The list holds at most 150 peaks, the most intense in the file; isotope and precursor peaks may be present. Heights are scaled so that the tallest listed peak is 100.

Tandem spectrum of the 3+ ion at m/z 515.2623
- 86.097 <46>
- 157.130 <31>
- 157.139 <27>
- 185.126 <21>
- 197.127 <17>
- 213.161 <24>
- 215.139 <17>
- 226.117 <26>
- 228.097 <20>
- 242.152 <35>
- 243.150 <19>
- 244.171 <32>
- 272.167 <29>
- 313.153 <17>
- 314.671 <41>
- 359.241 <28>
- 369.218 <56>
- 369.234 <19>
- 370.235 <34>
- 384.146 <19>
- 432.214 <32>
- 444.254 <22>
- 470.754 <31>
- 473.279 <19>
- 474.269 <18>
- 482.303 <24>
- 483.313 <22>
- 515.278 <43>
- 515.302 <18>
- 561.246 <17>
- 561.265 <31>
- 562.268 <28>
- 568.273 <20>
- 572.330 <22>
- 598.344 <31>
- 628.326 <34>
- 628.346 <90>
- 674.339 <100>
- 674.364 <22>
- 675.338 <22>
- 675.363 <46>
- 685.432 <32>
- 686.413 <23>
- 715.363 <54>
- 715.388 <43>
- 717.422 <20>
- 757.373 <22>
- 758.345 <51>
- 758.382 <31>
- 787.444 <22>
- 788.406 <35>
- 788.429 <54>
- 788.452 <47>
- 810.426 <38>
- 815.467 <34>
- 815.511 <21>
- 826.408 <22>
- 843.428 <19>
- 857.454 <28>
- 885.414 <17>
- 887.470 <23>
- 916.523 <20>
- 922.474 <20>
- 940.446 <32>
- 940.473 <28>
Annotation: 359.241 y3 +ALR; 474.269 y4 +D; 628.346 y6 +PG; 314.671 y6++; 715.363 y7 +S; 843.428 y8 +Q; 940.473 y9 +P; 470.754 y9++; 185.126 b2 +AI; 826.408 y8-NH3; 922.474 y9-H2O; 157.130 a2; 86.097 imm. L/I
Best hit: AISSASSPQSPGDALR (90%)
Mods: none
Molecular formula: C63H106N20O25
Calculated mass: 1542.7638 Da
Bond coverage: 7 of 15
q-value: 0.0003
Protein match: Zinc finger RNA-binding protein (ZFR, Q96KR1)
Residues: 954-969
Organism: Homo sapiens

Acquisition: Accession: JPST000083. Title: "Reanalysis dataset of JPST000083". Biological source: Homo sapiens. Experimental condition: strain: 414C2 induced pluripotent stem cell line; material: cells. The proteins were cleaved with trypsin. MS used: TripleTOF 5600.